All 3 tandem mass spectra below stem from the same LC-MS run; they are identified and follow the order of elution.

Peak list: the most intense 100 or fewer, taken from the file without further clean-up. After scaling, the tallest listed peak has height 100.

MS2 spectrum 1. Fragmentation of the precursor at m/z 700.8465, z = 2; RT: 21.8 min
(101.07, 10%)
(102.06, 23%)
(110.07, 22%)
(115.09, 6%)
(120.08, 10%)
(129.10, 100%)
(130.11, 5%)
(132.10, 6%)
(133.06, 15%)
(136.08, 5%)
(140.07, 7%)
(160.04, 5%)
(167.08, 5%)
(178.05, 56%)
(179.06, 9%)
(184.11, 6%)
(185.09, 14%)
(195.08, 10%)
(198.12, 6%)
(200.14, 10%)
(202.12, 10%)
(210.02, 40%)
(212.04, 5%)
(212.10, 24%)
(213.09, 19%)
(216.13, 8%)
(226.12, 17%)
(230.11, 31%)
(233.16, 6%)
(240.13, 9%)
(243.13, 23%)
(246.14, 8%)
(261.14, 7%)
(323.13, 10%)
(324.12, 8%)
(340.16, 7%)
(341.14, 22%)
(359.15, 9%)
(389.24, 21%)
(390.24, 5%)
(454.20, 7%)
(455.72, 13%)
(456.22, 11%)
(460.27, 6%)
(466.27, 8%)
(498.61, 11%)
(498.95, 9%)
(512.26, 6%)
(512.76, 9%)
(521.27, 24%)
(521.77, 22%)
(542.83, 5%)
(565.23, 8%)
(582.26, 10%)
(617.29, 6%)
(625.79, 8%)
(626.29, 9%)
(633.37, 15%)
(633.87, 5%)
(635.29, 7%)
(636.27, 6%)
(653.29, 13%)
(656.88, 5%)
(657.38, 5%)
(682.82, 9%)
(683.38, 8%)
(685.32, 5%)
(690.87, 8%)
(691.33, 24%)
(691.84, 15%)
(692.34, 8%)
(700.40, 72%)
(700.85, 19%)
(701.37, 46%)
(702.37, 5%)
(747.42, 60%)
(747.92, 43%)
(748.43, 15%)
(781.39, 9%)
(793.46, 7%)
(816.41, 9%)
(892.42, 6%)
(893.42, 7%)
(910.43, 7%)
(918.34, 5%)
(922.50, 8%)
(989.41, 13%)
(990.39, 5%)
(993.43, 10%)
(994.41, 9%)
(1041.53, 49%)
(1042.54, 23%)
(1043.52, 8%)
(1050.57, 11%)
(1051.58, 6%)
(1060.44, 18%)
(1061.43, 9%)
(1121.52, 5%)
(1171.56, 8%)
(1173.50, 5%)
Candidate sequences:
1. QTEPQNNQAKEL picked at isotope +1 [0.99]
Modified residues: none | Calculated mass: 1398.6739 Da | Bond coverage: 7 of 11 | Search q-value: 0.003 | Source protein: Mitochondrial fission 1 protein (FIS1, Q9Y3D6) | Taxon: Homo sapiens | Order taken from the database: Q1-T2, P4-Q5, N6-Q8
Marked peaks:
y1	132.10
y2	261.14
y3	389.24
y4	460.27
y7	816.41
y9	1041.53
y9 2+	521.27
b2	230.11
b3	359.15
y2-H2O	243.13
y9-H2O 2+	512.26
y9-NH3 2+	512.76
b2-H2O	212.10
b2-NH3	213.09
b3-H2O	341.14
b9-H2O	993.43
b9-NH3	994.41
b10-H2O	1121.52
b11-H2O 2+	625.79
b11-NH3 2+	626.29
a1	101.07
a2	202.12
p-H2O 2+	691.33
internal-PQN	340.16
internal-PQNN	454.20
internal-PQNNQ	582.26
imm(E)	102.06
y3 iso1	390.24
y9 2+ iso1	521.77
p-H2O 2+ iso1	691.84
p-H2O 2+ iso2	692.34
y9 iso1	1042.54

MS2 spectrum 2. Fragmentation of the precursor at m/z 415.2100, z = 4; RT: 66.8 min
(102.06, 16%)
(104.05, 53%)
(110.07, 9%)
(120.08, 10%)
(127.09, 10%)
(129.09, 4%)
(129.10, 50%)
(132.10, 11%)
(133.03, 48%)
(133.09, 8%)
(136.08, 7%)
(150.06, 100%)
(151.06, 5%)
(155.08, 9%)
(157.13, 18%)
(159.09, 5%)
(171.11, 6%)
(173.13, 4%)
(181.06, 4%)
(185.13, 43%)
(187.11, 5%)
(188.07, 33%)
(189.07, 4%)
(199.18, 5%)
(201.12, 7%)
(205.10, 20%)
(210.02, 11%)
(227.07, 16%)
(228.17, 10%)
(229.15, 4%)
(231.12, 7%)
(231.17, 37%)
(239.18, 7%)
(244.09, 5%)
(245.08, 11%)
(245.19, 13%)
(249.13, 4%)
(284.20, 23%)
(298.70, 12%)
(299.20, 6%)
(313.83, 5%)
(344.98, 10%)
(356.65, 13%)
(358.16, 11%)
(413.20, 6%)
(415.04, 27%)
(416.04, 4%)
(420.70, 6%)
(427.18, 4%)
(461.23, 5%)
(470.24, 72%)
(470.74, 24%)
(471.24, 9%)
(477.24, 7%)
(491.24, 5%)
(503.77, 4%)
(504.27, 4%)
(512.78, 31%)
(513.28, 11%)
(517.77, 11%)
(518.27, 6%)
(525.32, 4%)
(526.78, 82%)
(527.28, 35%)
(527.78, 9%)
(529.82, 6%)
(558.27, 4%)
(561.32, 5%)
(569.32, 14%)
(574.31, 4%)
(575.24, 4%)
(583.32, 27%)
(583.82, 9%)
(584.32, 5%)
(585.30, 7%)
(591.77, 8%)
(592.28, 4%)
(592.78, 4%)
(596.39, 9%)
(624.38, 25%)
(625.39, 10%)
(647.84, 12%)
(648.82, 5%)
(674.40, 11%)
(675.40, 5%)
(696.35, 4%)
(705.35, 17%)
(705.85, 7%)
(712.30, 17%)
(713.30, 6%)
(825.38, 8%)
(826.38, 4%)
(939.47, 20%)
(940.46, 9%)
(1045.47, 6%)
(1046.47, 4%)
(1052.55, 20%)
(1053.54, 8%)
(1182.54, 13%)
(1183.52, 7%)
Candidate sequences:
1. VKHTRDSDIIEDVM [0.98]
Modified residues: none | Calculated mass: 1656.8141 Da | Bond coverage: 7 of 13 | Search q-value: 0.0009 | Source protein: Endonuclease domain-containing 1 protein (ENDOD1, O94919) | Taxon: Homo sapiens | Termini: one end was not made by the enzyme | Order taken from the database: V1-K2, H3-D8
Marked peaks:
y1	150.06
y2	249.13
b2	228.17
b8	939.47
b8 2+	470.24
b8 3+	313.83
b9	1052.55
b9 2+	526.78
b10 2+	583.32
b11 2+	647.84
b12 2+	705.35
b8-H2O 2+	461.23
b9-H2O 2+	517.77
b10-H2O 2+	574.31
b12-H2O 2+	696.35
internal-IED	358.16
imm(E)	102.06
imm(M)	104.05
imm(H)	110.07
y1 iso1	151.06
b8 2+ iso1	470.74
b8 2+ iso2	471.24
b9-H2O 2+ iso1	518.27
b9 2+ iso1	527.28
b9 2+ iso2	527.78
b10 2+ iso1	583.82
b10 2+ iso2	584.32
b12 2+ iso1	705.85
b8 iso1	940.46
b9 iso1	1053.54

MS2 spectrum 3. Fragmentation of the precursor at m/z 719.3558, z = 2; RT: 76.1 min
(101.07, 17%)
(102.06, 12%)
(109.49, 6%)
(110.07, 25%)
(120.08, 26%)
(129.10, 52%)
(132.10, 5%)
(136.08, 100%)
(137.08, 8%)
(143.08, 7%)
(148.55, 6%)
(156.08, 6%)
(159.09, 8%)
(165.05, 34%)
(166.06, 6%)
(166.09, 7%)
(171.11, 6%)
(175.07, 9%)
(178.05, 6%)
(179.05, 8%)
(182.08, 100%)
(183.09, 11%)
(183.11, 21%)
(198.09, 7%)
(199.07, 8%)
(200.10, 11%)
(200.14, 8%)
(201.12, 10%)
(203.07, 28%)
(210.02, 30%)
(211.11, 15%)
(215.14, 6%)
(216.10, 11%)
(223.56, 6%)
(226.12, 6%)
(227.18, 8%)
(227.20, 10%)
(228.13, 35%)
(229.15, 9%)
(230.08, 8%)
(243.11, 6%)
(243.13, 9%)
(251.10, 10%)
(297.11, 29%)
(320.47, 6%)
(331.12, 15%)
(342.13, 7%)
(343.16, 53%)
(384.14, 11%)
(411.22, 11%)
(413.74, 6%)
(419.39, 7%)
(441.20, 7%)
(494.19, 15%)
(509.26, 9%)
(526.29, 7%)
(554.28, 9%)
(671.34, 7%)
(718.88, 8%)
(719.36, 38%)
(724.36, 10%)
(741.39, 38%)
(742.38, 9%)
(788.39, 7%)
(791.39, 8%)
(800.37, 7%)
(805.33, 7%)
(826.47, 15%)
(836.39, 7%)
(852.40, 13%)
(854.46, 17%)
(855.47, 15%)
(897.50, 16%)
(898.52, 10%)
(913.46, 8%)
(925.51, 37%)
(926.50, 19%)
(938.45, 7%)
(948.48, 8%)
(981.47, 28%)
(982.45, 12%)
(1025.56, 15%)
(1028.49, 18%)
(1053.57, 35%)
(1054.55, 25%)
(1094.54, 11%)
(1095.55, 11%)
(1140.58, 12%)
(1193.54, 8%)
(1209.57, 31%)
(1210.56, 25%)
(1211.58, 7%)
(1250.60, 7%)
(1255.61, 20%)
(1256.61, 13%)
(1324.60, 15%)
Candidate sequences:
1. LNDLERIAQSDY picked at isotope +1 [0.99]
Modified residues: none | Calculated mass: 1435.6943 Da | Bond coverage: 9 of 11 | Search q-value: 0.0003 | Source protein: Guanine nucleotide-binding protein G(i) subunit alpha-2 (GNAI2, P04899) | Taxon: Homo sapiens | Order taken from the database: L1-N2, E5-R6
Marked peaks:
y1	182.08
y2	297.11
y3	384.14
y8	981.47
y9	1094.54
y10	1209.57
b2	228.13
b3	343.16
b6	741.39
b7	854.46
b8	925.51
b9	1053.57
b11	1255.61
y4-H2O	494.19
b2-NH3	211.11
b6-NH3	724.36
a2	200.14
internal-SD-CO	175.07
internal-QS-H2O	198.09
internal-AQ	200.10
internal-SD	203.07
internal-LE-CO	215.14
internal-QS	216.10
internal-ND	230.08
internal-LE	243.13
internal-QSD	331.12
imm(Q)	101.07
imm(E)	102.06
imm(Y)	136.08
imm(Y) iso1	137.08
y1 iso1	183.09
b7 iso1	855.47
y9 iso1	1095.55
b11 iso1	1256.61

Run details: The sample is from Homo sapiens. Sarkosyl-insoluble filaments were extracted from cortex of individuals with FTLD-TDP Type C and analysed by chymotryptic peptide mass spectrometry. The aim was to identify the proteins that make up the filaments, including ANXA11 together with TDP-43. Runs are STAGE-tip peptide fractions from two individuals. Recorded for this sample: material: prefrontal cortex, sarkosyl-insoluble filament extract; clinical group: FTLD-TDP type C; extract: sarkosyl-insoluble, chymotrypsin digest; fraction: 1. The protein sample was treated with chymotrypsin for digestion. MS2 spectra: HCD, acquired on Q Exactive Plus.